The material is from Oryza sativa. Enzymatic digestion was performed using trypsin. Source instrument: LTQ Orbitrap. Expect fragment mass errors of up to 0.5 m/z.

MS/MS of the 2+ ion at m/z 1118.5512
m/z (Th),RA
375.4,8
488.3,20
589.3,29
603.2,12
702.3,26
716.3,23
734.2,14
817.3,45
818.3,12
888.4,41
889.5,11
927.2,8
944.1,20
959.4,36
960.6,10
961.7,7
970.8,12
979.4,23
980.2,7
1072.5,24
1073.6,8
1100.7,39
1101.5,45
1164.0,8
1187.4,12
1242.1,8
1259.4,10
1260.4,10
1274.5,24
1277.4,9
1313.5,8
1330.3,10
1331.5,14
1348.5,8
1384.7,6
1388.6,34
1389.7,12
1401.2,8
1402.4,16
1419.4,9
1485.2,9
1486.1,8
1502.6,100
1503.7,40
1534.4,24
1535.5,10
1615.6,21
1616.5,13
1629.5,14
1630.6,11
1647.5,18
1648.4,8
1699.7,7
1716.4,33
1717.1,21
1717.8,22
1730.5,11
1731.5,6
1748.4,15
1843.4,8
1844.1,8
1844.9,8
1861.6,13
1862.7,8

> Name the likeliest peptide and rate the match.
YDAGLTINNSDLAADLTLNNK
Match probability: 99%

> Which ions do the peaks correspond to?
488.3: y_4
589.3: y_5
603.2: b_6-H2O
702.3: y_6
716.3: b_7-H2O
734.2: b_7
817.3: y_7
818.3: y_7 isotope
888.4: y_8
889.5: y_8 isotope
944.1: y_18++
959.4: y_9
960.6: y_9 isotope
979.4: y_19++
1072.5: y_10
1073.6: y_10 isotope
1187.4: y_11
1259.4: b_12-H2O
1260.4: b_12-NH3
1274.5: y_12
1277.4: b_12
1331.5: b_13-NH3
1348.5: b_13
1388.6: y_13
1389.7: y_13 isotope
1419.4: b_14
1502.6: y_14
1503.7: y_14 isotope
1615.6: y_15
1616.5: y_15 isotope
1699.7: y_16-NH3

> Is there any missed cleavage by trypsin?
Zero.